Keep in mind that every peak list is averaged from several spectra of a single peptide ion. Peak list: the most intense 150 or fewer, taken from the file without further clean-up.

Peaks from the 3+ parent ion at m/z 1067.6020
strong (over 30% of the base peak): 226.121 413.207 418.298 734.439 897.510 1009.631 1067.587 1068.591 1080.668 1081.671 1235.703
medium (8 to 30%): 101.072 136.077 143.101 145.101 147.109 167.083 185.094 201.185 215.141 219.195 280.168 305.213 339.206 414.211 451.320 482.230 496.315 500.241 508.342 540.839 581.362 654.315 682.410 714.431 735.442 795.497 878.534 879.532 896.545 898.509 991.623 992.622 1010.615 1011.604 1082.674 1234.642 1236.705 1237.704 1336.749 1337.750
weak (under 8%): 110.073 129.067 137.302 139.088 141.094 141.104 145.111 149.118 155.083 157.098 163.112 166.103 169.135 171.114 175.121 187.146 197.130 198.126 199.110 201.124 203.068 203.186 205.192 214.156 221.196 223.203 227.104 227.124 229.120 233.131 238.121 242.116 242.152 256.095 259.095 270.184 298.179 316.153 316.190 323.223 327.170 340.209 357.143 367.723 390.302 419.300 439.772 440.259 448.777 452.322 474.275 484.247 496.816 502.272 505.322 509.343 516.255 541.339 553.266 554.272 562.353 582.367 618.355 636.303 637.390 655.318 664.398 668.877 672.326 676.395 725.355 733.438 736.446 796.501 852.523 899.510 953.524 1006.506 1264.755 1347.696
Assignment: (+304.21)-IYTLTLAPSLDSATITPQIYPEGK(+304.21)
Probability: 0.99
Alternatives: none close
Modified residues: an iTRAQ 8-plex tag on the N-terminus and an iTRAQ 8-plex tag on K24; Chemical formula: C133[13C]14H238N32[15N]2O44; Calculated monoisotopic mass: 3199.7842 Da; Matched intensity: 68%; Backbone bonds with an ion: 15 of 23; Order not shown by the fragments: P8-S9, L10-I15, P17-I19
Assigned peaks: {"101.072": "imm. Q", "136.077": "imm. Y", "157.098": "PS-CO internal", "167.083": "PS-H2O internal", "171.114": "TP-CO internal", "185.094": "PS internal", "187.146": "TL-CO internal", "197.130": "TL-H2O internal", "198.126": "PQ-CO internal", "199.110": "TP internal", "201.124": "SL internal", "203.068": "DS internal", "214.156": "QI-CO internal", "215.141": "TL internal", "226.121": "PQ internal", "227.104": "PE internal", "227.124": "PQ internal iso1", "229.120": "LD internal", "242.152": "QI internal", "280.168": "PSL-H2O internal", "298.179": "PSL internal", "305.213": "intact tag", "316.153": "SLD internal", "316.190": "TLT internal", "327.170": "TPQ internal", "339.206": "PQI internal", "340.209": "PQI internal iso1", "367.723": "y4(2+)", "390.302": "a1", "413.207": "PSLD internal", "414.211": "PSLD internal iso1", "418.298": "b1", "419.300": "b1 iso1", "440.259": "ITPQ internal", "451.320": "y1", "452.322": "y1 iso1", "500.241": "PSLDS internal", "502.272": "PQIY internal", "508.342": "y2", "509.343": "y2 iso1", "581.362": "b2", "582.367": "b2 iso1", "618.355": "y8(2+)", "637.390": "y3", "664.398": "b3-H2O", "668.877": "y9(2+)", "682.410": "b3", "734.439": "y4", "735.442": "y4 iso1", "736.446": "y4 iso2", "795.497": "b4", "796.501": "b4 iso1", "878.534": "b5-H2O", "879.532": "b5-H2O iso1", "896.545": "b5", "897.510": "y5", "898.509": "y5 iso1", "899.510": "y5 iso2", "991.623": "b6-H2O", "992.622": "b6-H2O iso1", "1009.631": "b6", "1080.668": "b7", "1081.671": "b7 iso1", "1082.674": "b7 iso2", "1235.703": "y8", "1236.705": "y8 iso1", "1237.704": "y8 iso2", "1264.755": "b9", "1336.749": "y9", "1337.750": "y9 iso1"}

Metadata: The biological material was derived from Escherichia coli. Fragmentation = HCD.